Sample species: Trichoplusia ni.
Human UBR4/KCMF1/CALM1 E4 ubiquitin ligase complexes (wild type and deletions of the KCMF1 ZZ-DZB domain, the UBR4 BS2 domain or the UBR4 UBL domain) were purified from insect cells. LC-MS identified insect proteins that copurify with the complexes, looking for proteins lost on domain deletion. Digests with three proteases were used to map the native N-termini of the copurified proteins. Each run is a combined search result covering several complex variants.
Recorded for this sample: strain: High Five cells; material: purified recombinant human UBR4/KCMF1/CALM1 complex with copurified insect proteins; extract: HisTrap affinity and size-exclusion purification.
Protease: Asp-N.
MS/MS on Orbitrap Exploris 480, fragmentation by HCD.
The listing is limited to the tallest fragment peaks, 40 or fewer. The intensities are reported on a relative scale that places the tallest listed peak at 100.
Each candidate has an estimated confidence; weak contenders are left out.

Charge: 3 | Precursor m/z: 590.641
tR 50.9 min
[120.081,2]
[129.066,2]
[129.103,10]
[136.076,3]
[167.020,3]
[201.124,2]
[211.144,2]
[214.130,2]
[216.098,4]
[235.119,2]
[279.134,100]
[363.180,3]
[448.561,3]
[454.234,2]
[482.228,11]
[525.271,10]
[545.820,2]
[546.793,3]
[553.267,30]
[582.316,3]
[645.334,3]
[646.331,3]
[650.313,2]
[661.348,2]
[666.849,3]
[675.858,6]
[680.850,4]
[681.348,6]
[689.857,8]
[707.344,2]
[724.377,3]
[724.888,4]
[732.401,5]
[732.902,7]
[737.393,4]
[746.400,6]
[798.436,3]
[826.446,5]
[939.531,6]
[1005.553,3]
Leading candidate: GRMHAPGKGISQSALPY
Certainty: very likely
Other candidates: GRMHAPGKGLSQSALPY, long shot
Mass alone cannot separate the I and L versions.
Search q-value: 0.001; Precursor neutral mass: 1768.901 Da; Cleavage: one end was not made by the enzyme; Residues the ladder does not order: G1-R2, M3-H4, K8-I10, Q12-A14, P16-Y17
Peak annotations for the first candidate:
[120.081,2] <?>
[129.066,2] <?>
[129.103,10] <?>
[136.076,3] <immonium Y>
[167.020,3] <?>
[201.124,2] <internal-IS>
[211.144,2] <internal-LP>
[214.130,2] <b2+>
[216.098,4] <internal-SQ>
[235.119,2] <?>
[279.134,100] <y2+>
[363.180,3] <internal-HAPG>
[448.561,3] <?>
[454.234,2] <a4+>
[482.228,11] <b4+>
[525.271,10] <a5+>
[545.820,2] <?>
[546.793,3] <b11++>
[553.267,30] <b5+>
[582.316,3] <?>
[645.334,3] <b13-H2O++>
[646.331,3] <?>
[650.313,2] <b6+>
[661.348,2] <?>
[666.849,3] <?>
[675.858,6] <?>
[680.850,4] <b14-H2O++>
[681.348,6] <b14-NH3++>
[689.857,8] <b14++>
[707.344,2] <b7+>
[724.377,3] <?>
[724.888,4] <?>
[732.401,5] <?>
[732.902,7] <?>
[737.393,4] <b15-H2O++>
[746.400,6] <b15++>
[798.436,3] <?>
[826.446,5] <?>
[939.531,6] <?>
[1005.553,3] <b10+>